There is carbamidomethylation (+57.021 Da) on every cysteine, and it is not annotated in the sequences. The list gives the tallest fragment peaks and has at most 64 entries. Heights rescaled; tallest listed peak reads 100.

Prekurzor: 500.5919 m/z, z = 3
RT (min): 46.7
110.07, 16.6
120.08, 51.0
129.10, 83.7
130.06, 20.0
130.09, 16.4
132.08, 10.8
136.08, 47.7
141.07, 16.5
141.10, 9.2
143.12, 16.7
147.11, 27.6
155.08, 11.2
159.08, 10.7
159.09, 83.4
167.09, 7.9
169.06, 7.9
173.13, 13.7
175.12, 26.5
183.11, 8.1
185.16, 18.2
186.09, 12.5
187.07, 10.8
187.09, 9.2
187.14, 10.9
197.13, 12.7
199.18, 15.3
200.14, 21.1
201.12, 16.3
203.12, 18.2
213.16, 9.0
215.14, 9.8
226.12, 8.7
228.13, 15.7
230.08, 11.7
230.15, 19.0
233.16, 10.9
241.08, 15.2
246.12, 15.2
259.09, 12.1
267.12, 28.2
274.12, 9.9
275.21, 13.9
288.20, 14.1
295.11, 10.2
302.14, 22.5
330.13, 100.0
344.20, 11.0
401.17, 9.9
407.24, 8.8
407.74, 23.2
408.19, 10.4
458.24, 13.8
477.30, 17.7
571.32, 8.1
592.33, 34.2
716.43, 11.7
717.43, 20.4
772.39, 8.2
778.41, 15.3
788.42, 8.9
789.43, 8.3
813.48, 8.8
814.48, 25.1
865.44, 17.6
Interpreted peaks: 129.10: y1-H2O | 159.09: imm(W) | 120.08: imm(F) | 592.33: y5 | 267.12: a2 | 147.11: y1 | 230.15: y4-H2O²⁺ | 477.30: y4 | 865.44: y7 | 130.09: y1-NH3 | 228.13: internal IGG | 778.41: y6 | 275.21: y2 | 458.24: b5-CH4SO | 344.20: b3-CH4SO | 408.19: b3 | 295.11: b2 | 571.32: b6-CH4SO
Proposed peptide: M(+15.99)FIGGLSWDTTKK (confidence 99%)
Modified residues: oxidation on M1; Theoretical neutral mass: 1498.7490 Da; Mass error: +3.2 ppm; Bonds covered: 8 of 12; Species: Homo sapiens; Neutral mass: 1498.754 Da

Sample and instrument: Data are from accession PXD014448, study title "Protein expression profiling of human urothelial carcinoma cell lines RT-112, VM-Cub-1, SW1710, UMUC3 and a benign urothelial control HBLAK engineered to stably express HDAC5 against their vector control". Taxon: Homo sapiens. Cells lysed in urea/thiourea/CHAPS buffer, proteins stacked in acrylamide gel, in-gel trypsin digestion; label-free LC-MS on Ultimate 3000 RSLC with 2 h gradient and Q Exactive Plus, data-dependent top10; MaxQuant LFQ. Experimental condition: strain: VM-CUB-1; material: cultured cells; genotype: empty vector control; health: urothelial carcinoma; medium: DMEM GlutaMAX with 10% fetal calf serum. Proteins were proteolysed with trypsin. These are HCD spectra.